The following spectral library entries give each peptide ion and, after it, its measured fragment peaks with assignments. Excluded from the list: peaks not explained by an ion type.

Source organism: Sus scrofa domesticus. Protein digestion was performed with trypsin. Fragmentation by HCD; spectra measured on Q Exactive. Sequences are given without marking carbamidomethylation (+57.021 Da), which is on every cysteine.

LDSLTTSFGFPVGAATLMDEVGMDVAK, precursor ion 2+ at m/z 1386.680
[197.127,131] [internal PV]  [201.122,191] [a(2)]  [215.139,54] [internal LT]  [218.149,165] [y(2)]
[229.117,164] [b(2)]  [254.149,68] [internal PVG]  [298.138,293] [b(3)-H2O]  [304.095,59] [internal GMD]
[316.149,280] [b(3)]  [325.185,147] [internal PVGA]  [396.223,192] [internal PVGAA]  [417.198,120] [internal DSLT]
[432.243,135] [y(4)]  [497.270,128] [internal PVGAAT]  [512.267,66] [b(5)-H2O]  [563.279,69] [y(5)]
[613.316,122] [b(6)-H2O]  [620.304,576] [y(6)]  [719.373,271] [y(7)]  [830.404,159] [y(8)-H2O]
[848.413,257] [y(8)]  [904.427,54] [b(9)-H2O]  [963.433,237] [y(9)]  [1051.505,56] [b(10)-H2O]
[1094.467,199] [y(10)]  [1207.569,139] [y(11)]  [1308.617,65] [y(12)]  [1379.650,145] [y(13)]
[1380.653,159] [y(13)+i]  [1507.694,215] [y(15)]  [1508.709,344] [y(15)+i]  [1703.830,555] [y(17)]
[1704.830,999] [y(17)+i]  [1907.924,53] [y(19)]
Certainty: 98%

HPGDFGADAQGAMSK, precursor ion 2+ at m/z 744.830
[104.053,119] [M immonium]  [110.071,647] [H immonium]  [120.080,39] [F immonium]  [129.101,243] [y(1)-H2O]
[130.085,105] [y(1)-NH3]  [147.111,236] [y(1)]  [155.080,61] [internal PG]  [200.101,38] [internal AQ]
[216.133,109] [y(2)-H2O]  [234.143,408] [y(2)]  [235.117,999] [b(2)]  [244.090,42] [internal GAD]
[270.106,279] [internal PGD]  [274.128,186] [b(3)-H2O]  [347.167,38] [y(3)-H2O]  [365.182,186] [y(3)]
[425.671,39] [b(9)-H2O(2+)]  [436.222,53] [y(4)]  [493.241,185] [y(5)]  [518.213,140] [b(11)-H2O(2+)]
[527.219,86] [b(11)(2+)]  [604.267,43] [y(6)-NH3]  [621.292,44] [y(6)]  [676.297,116] [y(14)(2+)]
[692.337,168] [y(7)]  [735.820,323] [parent-H2O(2+)]  [779.305,145] [b(8)-H2O]  [797.313,63] [b(8)]
[807.367,53] [y(8)]  [850.331,40] [b(9)-H2O]  [878.396,48] [y(9)]  [935.417,123] [y(10)]
[1035.419,48] [b(11)-H2O]  [1082.483,76] [y(11)]  [1106.459,107] [b(12)-H2O]  [1124.465,67] [b(12)]
[1197.513,51] [y(12)]  [1237.500,55] [b(13)-H2O]  [1254.536,134] [y(13)]  [1351.593,96] [y(14)]
Certainty: 99%

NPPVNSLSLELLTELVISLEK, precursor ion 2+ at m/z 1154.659
[184.107,855] [a(2)]  [212.101,280] [b(2)]  [276.154,239] [y(2)]  [291.142,387] [b(3)-H2O]
[292.127,341] [b(3)-NH3]  [294.179,396] [internal PPV]  [309.155,422] [b(3)]  [311.170,380] [internal PVN]
[389.238,272] [y(3)]  [391.197,276] [b(4)-NH3]  [408.221,578] [b(4)]  [443.248,224] [internal LSLE]
[476.270,999] [y(4)]  [495.255,223] [internal PPVNS]  [589.364,521] [y(5)]  [592.274,205] [b(6)-NH3]
[688.417,288] [y(6)]  [801.504,288] [y(7)]  [930.552,205] [y(8)]  [1031.586,477] [y(9)]
[1051.552,320] [b(10)]  [1097.621,579] [y(20)(2+)]  [1144.673,438] [y(10)]  [1164.634,199] [b(11)]
[1257.764,347] [y(11)]  [1386.794,295] [y(12)]  [1586.939,448] [y(14)]
Certainty: 95%

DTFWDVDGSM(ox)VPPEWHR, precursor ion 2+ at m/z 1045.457
[159.091,298] [W immonium]  [175.118,336] [y(1)]  [197.127,58] [internal VP]  [199.071,86] [b(2)-H2O]
[217.080,99] [b(2)]  [302.113,85] [internal WD]  [306.158,55] [internal FW-CO]  [312.177,116] [y(2)]
[334.152,61] [internal FW]  [346.139,361] [b(3)-H2O]  [364.147,95] [b(3)]  [449.178,201] [internal FWD]
[498.256,166] [y(3)]  [550.230,64] [b(4)]  [665.258,60] [b(5)]  [724.352,134] [y(5)]
[804.377,119] [y(6)-NH3]  [821.401,999] [y(6)]  [920.475,95] [y(7)]  [1003.506,56] [y(8)-CH4SO]
[1147.559,147] [y(10)-CH4SO]  [1148.558,191] [y(10)-CH4SO+i]  [1211.564,87] [y(10)]  [1262.593,180] [y(11)-CH4SO]
[1326.576,85] [y(11)]  [1361.655,75] [y(12)-CH4SO]  [1476.684,97] [y(13)-CH4SO]  [1477.693,112] [y(13)-CH4SO+i]
Certainty: 99%